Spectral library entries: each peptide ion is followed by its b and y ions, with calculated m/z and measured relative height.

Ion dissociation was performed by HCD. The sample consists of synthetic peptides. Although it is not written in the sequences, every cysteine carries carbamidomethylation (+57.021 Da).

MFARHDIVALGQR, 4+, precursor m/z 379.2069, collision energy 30
175.119	25	y(1)
237.145	1	y(4)^2
279.116	10	b(2)
303.178	11	y(2)
322.160	6	b(5)^2
360.199	100	y(3)
379.674	81	b(6)^2
436.216	50	b(7)^2
473.283	20	y(4)
485.750	15	b(8)^2
506.254	7	b(4)
521.269	5	b(9)^2
544.320	10	y(5)
670.351	1	b(12)^2
758.340	38	b(6)
871.424	12	b(7)
970.493	1	b(8)

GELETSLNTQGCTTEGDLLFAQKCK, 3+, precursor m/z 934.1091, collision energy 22
187.071	8	b(2)
300.155	16	b(3)
429.198	14	b(4)
530.246	11	b(5)
617.278	6	b(6)
634.334	4	y(5)
730.362	9	b(7)
864.408	19	y(15)^2
928.438	100	y(16)^2
978.961	25	y(17)^2
1035.983	56	y(18)^2
1092.525	26	y(19)^2
1136.041	34	y(20)^2
1186.565	42	y(21)^2
1251.086	17	y(22)^2

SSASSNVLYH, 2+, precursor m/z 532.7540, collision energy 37
156.077	100	y(1)
175.071	37	b(2)
246.108	6	b(3)
319.140	91	y(2)
333.140	2	b(4)
432.224	32	y(3)
531.293	13	y(4)
534.215	1	b(6)
633.284	1	b(7)
645.336	7	y(5)
732.367	13	y(6)
819.400	15	y(7)
890.437	8	y(8)
977.469	1	y(9)